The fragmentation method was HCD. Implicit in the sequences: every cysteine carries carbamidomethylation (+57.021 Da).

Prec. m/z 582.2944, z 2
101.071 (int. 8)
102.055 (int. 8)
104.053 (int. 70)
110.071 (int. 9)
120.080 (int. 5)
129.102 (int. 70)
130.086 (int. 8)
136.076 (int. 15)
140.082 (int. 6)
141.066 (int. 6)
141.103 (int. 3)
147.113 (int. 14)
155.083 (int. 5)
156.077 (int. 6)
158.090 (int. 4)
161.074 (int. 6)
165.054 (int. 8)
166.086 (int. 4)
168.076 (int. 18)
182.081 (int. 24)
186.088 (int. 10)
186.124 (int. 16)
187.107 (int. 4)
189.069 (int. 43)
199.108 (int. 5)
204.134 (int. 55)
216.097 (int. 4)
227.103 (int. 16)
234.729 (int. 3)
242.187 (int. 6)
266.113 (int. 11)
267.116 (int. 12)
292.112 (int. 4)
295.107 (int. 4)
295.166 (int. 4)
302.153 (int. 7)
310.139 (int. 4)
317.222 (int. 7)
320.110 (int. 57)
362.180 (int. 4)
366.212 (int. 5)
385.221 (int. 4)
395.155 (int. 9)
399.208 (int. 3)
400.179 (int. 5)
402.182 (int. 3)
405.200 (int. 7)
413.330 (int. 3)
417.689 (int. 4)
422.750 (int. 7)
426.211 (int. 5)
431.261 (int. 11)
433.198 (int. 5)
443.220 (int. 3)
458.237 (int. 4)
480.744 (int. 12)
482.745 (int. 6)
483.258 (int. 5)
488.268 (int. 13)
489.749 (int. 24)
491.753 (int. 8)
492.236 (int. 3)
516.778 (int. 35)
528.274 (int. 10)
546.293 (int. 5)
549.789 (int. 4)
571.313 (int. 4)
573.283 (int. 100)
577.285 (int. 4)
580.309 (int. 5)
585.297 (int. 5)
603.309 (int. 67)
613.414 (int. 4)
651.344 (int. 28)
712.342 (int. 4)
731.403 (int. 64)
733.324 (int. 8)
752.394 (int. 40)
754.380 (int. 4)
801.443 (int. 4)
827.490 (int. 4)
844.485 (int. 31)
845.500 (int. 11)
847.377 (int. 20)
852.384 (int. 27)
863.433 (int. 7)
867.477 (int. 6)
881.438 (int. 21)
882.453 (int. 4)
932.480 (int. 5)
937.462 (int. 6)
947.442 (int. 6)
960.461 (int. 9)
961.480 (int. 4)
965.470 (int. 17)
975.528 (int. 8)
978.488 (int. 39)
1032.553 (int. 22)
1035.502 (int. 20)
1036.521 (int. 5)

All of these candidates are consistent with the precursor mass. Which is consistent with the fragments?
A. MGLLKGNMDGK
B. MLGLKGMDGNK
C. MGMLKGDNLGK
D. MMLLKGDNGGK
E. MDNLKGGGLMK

Choice C, MGMLKGDNLGK. b and y ions with a match: 10 for A, 6 for B, 21 for C, 6 for D and 3 for E.

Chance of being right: 90%
Explained peaks: 104.053 [imm M], 129.102 [y(1)-H2O], 130.086 [y(1)-NH3], 147.113 [y(1)], 161.074 [a(2)], 186.124 [y(2)-H2O], 187.107 [y(2)-NH3], 189.069 [b(2)], 204.134 [y(2)], 242.187 [internal-LK], 292.112 [a(3)], 302.153 [y(6)++], 317.222 [y(3)], 320.110 [b(3)], 366.212 [y(7)++], 405.200 [a(4)], 422.750 [y(8)++], 431.261 [y(4)], 433.198 [b(4)], 488.268 [y(9)++], 516.778 [y(10)++], 528.274 [y(5)-H2O], 546.293 [y(5)], 585.297 [y(6)-H2O], 603.309 [y(6)], 731.403 [y(7)], 733.324 [b(7)], 844.485 [y(8)], 847.377 [b(8)], 960.461 [b(9)], 975.528 [y(9)], 1032.553 [y(10)]